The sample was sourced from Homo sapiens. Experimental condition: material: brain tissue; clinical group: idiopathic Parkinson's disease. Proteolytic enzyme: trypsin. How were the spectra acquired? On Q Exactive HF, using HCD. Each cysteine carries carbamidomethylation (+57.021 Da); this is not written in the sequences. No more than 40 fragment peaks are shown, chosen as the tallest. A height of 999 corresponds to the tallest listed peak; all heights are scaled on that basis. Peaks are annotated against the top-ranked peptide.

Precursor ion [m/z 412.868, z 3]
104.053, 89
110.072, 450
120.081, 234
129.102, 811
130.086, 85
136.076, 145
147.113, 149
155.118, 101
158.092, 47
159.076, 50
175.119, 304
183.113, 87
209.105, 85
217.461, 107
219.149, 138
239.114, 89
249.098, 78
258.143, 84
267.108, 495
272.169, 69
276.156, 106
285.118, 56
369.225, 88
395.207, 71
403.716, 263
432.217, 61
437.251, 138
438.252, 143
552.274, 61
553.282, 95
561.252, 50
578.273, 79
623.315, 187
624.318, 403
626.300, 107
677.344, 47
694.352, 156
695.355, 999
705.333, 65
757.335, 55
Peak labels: 175.119 (y_1 +R); 432.217 (y_3 +QE); 626.300 (y_5 +GH); 757.335 (y_6 +M); 209.105 (b_2 +HA); 158.092 (y_1-17); 104.053 (M immonium); 110.072 (H immonium)
Leading candidate: HASAIMGHQER
Confidence: 0.65
Runners-up: KWHTTFCEK (0.10)
The fragments do not clearly separate these candidates.